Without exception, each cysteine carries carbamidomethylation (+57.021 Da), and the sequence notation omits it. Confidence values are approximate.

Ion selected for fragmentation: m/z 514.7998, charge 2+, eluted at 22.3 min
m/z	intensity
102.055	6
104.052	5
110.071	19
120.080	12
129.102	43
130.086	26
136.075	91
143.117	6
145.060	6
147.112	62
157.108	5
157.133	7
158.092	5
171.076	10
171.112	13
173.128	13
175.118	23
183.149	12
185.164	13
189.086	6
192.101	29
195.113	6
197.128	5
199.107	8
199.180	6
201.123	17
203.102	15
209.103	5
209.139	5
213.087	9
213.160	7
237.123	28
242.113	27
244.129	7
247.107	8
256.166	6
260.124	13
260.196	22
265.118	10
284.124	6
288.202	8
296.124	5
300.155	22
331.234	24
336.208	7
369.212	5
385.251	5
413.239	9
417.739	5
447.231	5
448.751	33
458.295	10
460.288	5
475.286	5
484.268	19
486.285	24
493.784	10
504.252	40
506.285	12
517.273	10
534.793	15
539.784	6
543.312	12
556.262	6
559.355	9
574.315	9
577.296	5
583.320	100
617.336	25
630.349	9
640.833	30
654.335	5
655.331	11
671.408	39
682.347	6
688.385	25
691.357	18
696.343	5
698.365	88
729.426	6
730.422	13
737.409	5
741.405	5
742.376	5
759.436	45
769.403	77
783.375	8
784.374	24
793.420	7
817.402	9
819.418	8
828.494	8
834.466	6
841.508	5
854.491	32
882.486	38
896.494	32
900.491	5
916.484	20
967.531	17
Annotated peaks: 147.112: y1+ | 260.196: y2+ | 331.234: y3+ | 543.312: y5+ | 486.285: b4+ | 698.365: b6+ | 769.403: b7+ | 882.486: b8+ | 129.102: y1-H2O+ | 130.086: y1-NH3+ | 741.405: a7+ | 854.491: a8+ | 506.285: prec-NH3++ | 284.124: int. PDA | 300.155: int. DAL | 104.052: Imm-M
Leading candidate: RMVVPDALK, 95%
PTMs: none | Theoretical neutral mass: 1027.5848 Da | Matched intensity: 30% | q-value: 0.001
Likely co-fragmented peptide: YTDPTAHAEVTAIR, 3+, precursor 515.60. Ions: 175.118: y1+ | 265.118: b2+ | 288.202: y2+ | 460.288: y4+ | 559.355: y5+ | 759.436: y7+ | 896.494: y8+ | 967.531: y9+

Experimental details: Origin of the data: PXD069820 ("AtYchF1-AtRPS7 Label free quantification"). Species: Arabidopsis thaliana. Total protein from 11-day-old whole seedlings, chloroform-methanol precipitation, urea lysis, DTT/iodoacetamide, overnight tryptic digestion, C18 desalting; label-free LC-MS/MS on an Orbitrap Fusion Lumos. Sample details: material: whole seedlings; time: 11 days old. Digested with trypsin. The measurements used Orbitrap Fusion Lumos as the mass spectrometer and HCD for fragmentation.